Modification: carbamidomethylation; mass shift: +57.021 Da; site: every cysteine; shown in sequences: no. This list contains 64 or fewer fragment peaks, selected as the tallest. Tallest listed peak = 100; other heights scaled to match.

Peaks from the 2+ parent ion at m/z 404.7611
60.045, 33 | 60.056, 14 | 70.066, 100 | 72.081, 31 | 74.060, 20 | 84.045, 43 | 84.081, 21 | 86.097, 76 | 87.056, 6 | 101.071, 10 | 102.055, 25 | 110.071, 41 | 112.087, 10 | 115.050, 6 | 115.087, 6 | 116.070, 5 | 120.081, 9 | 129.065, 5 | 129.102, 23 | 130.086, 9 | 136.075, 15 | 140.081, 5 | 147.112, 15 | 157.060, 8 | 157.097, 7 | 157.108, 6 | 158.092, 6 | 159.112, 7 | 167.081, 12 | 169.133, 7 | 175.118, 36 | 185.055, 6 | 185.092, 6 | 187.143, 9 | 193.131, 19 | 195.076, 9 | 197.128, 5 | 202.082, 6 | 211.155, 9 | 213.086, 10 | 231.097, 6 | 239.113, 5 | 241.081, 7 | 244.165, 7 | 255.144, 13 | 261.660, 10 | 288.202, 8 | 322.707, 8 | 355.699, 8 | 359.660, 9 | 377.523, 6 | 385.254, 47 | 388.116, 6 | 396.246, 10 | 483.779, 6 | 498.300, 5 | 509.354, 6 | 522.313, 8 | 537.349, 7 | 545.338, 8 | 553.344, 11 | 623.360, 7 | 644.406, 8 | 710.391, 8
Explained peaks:
175.12	y1 +R
385.25	y3 +IP
553.34	y5 +PA
537.35	b5
157.11	y1-H2O
158.09	y1-NH3
255.14	y2-NH3
509.35	a5
396.25	p-NH3++
70.07	imm. P
72.08	imm. V
86.10	imm. L/I
112.09	imm. R-NH3
Putative peptide: RVPAIPR
Reliability: good
Modified residues: none | Matched intensity: 39% | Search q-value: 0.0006 | Taxon: Sparus aurata

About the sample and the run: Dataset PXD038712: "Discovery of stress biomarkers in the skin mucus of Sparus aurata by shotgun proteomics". The sample originates from Sparus aurata. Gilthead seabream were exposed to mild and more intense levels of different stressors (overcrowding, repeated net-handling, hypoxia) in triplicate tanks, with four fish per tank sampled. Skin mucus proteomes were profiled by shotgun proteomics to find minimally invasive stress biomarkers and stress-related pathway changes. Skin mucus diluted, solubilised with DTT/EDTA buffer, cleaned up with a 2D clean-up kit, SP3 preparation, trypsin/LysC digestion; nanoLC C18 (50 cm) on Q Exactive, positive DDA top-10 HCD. The peptides result from digestion with trypsin. Instrument: Q Exactive.